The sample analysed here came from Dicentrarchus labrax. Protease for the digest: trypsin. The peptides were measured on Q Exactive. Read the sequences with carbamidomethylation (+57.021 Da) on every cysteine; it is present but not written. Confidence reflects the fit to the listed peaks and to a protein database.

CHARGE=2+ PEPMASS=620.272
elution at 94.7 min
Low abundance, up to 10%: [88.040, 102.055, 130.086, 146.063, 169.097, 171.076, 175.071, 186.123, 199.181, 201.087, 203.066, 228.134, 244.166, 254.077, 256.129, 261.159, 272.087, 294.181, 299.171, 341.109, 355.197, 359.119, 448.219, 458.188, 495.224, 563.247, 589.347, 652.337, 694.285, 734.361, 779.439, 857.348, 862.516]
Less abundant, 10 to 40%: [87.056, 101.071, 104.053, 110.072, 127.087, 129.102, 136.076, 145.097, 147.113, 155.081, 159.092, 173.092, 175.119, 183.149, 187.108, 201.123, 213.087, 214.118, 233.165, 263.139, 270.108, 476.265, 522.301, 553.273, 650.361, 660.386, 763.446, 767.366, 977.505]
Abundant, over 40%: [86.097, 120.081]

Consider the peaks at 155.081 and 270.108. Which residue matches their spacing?
Here the gap is 115.027, a match for aspartate (D) with its residue mass of 115.027.

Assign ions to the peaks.
147.11: y1 +K; 448.22: y3 +WD; 563.25: y4 +D; 694.29: y5 +M; 857.35: y6 +Y; 155.08: b2 +GP; 270.11: b3 +D; 129.10: y1-18; 130.09: y1-17; 127.09: a2; 86.10: imm(L/I); 88.04: imm(D); 104.05: imm(M); 136.08: imm(Y); 159.09: imm(W)

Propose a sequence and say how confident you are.
GPDLYMDWDK, 0.99

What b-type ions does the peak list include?
b2 and b3.

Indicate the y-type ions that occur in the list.
y1, y3, y4, y5 and y6.

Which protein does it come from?
Xanthine dehydrogenase/oxidase (A0A8C4IQP1), residues 1145 to 1154 (other genes whose proteins hold it: 8).